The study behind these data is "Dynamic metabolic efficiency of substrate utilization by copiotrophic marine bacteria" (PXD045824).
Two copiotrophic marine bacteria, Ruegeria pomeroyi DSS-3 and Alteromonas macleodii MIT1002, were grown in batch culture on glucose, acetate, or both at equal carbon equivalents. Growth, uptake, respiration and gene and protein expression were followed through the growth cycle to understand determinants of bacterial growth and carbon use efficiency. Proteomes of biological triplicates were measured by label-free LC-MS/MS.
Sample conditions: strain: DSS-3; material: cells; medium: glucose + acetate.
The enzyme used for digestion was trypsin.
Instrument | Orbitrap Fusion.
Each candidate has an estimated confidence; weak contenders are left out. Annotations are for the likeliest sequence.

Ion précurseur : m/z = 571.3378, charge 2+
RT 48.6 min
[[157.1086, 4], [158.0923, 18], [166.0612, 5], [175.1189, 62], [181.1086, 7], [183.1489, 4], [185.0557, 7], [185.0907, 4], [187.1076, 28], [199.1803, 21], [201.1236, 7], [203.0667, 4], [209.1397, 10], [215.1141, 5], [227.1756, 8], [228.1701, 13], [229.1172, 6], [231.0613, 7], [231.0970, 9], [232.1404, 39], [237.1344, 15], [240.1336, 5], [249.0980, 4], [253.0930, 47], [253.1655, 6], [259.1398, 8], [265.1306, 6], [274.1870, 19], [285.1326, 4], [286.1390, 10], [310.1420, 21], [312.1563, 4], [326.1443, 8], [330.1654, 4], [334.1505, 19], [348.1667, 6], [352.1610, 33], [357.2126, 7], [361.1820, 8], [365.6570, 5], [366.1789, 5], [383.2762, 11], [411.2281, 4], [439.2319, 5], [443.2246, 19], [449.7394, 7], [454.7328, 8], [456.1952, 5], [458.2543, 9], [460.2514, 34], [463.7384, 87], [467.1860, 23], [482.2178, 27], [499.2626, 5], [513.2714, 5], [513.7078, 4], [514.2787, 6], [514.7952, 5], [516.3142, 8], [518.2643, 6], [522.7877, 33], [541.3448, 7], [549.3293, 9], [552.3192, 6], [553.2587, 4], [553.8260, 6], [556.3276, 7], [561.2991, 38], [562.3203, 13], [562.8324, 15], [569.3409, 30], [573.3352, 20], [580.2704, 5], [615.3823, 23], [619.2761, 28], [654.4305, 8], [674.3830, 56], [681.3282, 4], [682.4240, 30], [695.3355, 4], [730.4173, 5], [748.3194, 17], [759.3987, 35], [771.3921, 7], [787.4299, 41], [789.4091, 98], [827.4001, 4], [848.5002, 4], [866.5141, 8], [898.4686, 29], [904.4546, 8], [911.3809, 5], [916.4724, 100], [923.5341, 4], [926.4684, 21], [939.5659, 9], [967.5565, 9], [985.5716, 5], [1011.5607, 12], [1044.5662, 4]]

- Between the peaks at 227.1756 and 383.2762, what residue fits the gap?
  Spacing 156.1006 -> arginine (R), residue mass 156.1011.

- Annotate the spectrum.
  175.1189 = y1, 460.2514 = y4, 573.3352 = y5, 759.3987 = y7, 458.2543 = y8²⁺, 514.7952 = y9²⁺, 227.1756 = b2, 383.2762 = b3, 569.3409 = b5, 682.4240 = b6, 866.5141 = b8, 967.5565 = b9, 157.1086 = y1-H2O, 158.0923 = y1-NH3, 259.1398 = y2-NH3, 443.2246 = y4-NH3, 898.4686 = y8-NH3, 449.7394 = y8-NH3²⁺, 1011.5607 = y9-NH3, 552.3192 = b5-NH3, 848.5002 = b8-H2O, 199.1803 = a2, 541.3448 = a5, 654.4305 = a6, 939.5659 = a9, 286.1390 = int(PST)

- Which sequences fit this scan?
  * ILRGEIPSTR | 0.99
Likely also present: DVHDLTVEGR (2+), giving 232.1404 = y2, 352.1610 = b3, 361.1820 = y3, 467.1860 = b4, 561.2991 = y5, 580.2704 = b5, 674.3830 = y6, 789.4091 = y7, 926.4684 = y8